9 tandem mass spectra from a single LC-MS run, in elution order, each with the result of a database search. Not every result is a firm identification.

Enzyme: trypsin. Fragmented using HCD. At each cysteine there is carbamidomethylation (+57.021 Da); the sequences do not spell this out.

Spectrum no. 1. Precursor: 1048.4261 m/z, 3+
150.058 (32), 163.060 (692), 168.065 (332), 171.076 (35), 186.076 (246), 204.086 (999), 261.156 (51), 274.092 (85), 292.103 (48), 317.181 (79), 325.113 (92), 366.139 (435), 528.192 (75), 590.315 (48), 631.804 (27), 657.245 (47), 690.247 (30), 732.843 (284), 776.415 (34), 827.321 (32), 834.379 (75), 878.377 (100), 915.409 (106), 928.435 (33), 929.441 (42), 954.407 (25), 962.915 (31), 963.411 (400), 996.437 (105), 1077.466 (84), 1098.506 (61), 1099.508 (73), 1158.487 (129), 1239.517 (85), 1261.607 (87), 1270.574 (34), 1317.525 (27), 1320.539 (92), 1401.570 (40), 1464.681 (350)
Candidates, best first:
1) NQNESVSEIGGK, glycosylated (about 1882 Da of glycan, composition uncertain) (probable, 90%)
Interpreted peaks: 168.07 is HexNAc-2H2O oxonium, 186.08 is HexNAc-H2O oxonium, 204.09 is HexNAc oxonium, 261.16 is y3, 274.09 is NeuAc-H2O oxonium, 292.10 is NeuAc oxonium, 366.14 is HexHexNAc oxonium, 528.19 is Hex2HexNAc oxonium, 590.32 is y6, 657.25 is HexHexNAcNeuAc oxonium, 732.84 is Y1 2+, 776.42 is y8, 834.38 is Y2 2+, 915.41 is Y3 2+, 996.44 is Y4 2+, 1077.47 is Y5 2+, 1261.61 is Y0, 1464.68 is Y1

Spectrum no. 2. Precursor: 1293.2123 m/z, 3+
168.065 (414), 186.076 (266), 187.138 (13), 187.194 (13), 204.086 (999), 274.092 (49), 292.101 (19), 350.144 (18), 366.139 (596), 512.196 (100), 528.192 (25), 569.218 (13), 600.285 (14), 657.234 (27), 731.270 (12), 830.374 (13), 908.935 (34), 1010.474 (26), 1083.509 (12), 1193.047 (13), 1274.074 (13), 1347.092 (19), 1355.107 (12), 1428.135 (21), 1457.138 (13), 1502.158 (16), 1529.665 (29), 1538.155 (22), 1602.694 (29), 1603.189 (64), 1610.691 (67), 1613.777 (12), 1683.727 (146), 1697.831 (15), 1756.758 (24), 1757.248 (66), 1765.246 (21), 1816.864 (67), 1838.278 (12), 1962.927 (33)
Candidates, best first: unidentified

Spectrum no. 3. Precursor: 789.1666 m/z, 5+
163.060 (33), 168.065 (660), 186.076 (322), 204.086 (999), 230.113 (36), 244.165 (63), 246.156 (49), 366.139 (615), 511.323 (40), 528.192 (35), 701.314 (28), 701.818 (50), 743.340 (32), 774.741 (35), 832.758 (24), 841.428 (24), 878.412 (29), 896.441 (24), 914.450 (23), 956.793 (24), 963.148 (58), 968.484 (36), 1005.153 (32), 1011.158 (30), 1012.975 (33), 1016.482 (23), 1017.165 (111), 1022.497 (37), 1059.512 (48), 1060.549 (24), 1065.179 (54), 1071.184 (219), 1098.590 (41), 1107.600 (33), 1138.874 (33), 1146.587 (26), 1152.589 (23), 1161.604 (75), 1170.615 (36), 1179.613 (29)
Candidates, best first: no peptide assigned

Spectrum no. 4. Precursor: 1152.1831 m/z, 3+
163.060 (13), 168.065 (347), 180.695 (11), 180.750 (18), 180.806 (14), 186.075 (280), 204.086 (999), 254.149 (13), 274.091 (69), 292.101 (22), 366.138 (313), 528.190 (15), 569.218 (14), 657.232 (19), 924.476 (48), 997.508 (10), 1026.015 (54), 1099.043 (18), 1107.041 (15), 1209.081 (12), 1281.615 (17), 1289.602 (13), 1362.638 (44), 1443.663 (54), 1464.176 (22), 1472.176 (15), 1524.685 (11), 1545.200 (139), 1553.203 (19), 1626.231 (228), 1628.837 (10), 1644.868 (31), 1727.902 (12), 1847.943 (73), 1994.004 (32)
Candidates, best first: unassigned

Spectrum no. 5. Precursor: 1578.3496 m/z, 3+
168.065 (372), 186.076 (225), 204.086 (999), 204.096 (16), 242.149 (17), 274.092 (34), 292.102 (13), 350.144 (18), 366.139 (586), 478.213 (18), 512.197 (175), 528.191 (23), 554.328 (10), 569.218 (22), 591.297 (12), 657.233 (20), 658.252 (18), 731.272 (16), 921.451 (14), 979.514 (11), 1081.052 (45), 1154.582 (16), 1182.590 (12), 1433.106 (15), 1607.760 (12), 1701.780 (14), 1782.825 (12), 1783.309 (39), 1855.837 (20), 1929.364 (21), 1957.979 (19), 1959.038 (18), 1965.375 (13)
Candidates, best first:
1) LQLQALQQNGSSVLSEDK with an N-glycan of about 2774 Da, composition not settled, taking the precursor as the M+1 isotope peak (probable, 90%)
Interpreted peaks: 168.07 is HexNAc-2H2O oxonium, 186.08 is HexNAc-H2O oxonium, 204.09 is HexNAc oxonium, 242.15 is b2, 274.09 is NeuAc-H2O oxonium, 292.10 is NeuAc oxonium, 366.14 is HexHexNAc oxonium, 478.21 is y4, 512.20 is HexHexNAcFuc oxonium, 528.19 is Hex2HexNAc oxonium, 554.33 is b5, 591.30 is y5, 657.23 is HexHexNAcNeuAc oxonium, 921.45 is y9, 979.51 is Y0 2+, 1081.05 is Y1 2+, 1182.59 is Y2 2+

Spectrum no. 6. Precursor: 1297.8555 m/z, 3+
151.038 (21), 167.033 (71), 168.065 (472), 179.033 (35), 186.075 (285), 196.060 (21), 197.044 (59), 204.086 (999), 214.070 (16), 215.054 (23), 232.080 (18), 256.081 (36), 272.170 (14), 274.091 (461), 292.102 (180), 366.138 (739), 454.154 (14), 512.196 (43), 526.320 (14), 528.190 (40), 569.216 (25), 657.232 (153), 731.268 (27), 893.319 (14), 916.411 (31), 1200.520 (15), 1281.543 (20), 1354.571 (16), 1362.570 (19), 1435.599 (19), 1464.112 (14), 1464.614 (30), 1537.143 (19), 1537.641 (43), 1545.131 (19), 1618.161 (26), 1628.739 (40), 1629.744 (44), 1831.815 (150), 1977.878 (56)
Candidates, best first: not identified

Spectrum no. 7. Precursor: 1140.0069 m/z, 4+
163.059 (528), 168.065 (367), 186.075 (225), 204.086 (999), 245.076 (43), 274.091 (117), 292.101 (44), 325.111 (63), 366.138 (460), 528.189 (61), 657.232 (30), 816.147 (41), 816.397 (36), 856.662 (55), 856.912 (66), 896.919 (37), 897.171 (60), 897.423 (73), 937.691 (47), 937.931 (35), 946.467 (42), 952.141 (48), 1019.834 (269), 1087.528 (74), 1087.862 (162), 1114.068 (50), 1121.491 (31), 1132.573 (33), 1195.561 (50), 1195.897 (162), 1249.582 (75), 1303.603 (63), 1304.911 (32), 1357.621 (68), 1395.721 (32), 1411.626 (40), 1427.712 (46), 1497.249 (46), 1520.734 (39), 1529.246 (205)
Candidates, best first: no confident match

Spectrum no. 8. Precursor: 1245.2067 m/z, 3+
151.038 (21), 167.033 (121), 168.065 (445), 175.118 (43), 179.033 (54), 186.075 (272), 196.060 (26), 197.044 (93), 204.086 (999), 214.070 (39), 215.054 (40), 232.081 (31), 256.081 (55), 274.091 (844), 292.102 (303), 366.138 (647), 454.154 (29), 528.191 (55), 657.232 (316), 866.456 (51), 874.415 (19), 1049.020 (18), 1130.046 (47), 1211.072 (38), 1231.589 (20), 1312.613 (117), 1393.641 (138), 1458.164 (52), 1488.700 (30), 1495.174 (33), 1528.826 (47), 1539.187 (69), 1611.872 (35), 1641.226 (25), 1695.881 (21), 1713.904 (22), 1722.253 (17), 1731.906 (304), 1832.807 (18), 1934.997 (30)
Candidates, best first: no peptide assigned

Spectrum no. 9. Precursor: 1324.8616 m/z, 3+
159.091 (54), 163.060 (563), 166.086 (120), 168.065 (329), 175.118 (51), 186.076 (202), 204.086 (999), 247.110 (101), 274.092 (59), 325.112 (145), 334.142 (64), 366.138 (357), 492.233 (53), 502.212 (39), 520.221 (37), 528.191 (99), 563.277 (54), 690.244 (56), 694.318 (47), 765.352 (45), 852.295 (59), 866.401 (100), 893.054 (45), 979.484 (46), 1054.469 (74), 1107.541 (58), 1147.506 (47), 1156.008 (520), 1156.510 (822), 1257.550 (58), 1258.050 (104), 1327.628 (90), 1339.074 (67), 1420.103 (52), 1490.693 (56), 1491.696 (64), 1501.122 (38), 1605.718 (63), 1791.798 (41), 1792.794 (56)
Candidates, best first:
1) VM(ox)SWWDYGYQITAMANR with an N-glycan of about 1865 Da, composition not settled (probable, 90%)
Interpreted peaks: 159.09 is imm. W, 168.07 is HexNAc-2H2O oxonium, 175.12 is y1, 186.08 is HexNAc-H2O oxonium, 204.09 is HexNAc oxonium, 247.11 is b2, 334.14 is b3, 366.14 is HexHexNAc oxonium, 502.21 is b4-H2O, 520.22 is b4, 528.19 is Hex2HexNAc oxonium, 1054.47 is Y0 2+, 1107.54 is y10-NH3, 1156.01 is Y1 2+, 1156.51 is Y1 2+ isotope, 1257.55 is Y2 2+, 1258.05 is Y2 2+ isotope